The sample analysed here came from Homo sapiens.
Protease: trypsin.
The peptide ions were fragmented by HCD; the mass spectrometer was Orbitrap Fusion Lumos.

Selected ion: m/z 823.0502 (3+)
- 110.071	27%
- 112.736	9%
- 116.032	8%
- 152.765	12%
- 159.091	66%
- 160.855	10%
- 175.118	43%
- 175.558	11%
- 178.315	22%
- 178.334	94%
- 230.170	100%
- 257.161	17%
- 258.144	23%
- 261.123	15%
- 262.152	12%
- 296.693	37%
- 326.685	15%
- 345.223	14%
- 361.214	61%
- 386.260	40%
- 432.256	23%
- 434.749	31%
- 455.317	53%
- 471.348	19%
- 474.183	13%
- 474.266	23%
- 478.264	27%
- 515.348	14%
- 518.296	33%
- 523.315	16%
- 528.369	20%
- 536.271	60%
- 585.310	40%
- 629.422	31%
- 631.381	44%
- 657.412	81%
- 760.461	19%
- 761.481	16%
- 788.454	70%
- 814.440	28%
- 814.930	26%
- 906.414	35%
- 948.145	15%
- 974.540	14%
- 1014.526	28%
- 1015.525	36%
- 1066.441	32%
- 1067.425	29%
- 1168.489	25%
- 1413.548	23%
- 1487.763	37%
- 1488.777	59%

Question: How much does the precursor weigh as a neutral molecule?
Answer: Computed: 2466.129 Da. Method: (m/z − 1.00728) × 3.

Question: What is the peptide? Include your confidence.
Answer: PK(tmt)HEFSVDMTC(cam)GGC(cam)AEAVSR (prob. 0.99)

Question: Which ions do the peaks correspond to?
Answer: 230.170: whole tag | 361.214: y3 | 455.317: b2 | 175.118: y1 | 585.310: b8++ | 296.693: b3++ | 906.414: y9 | 1066.441: y10 | 434.749: b5++ | 110.071: H immonium | 478.264: b6++ | 432.256: y4 | 1413.548: y13 | 258.144: AVS internal | 262.152: y2

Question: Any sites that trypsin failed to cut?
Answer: 1 in total, after K2.

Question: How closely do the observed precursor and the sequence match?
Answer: The calculated m/z is 823.0504, so the error is -0.2 ppm.

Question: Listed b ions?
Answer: b2, b3, b5, b6 and b8.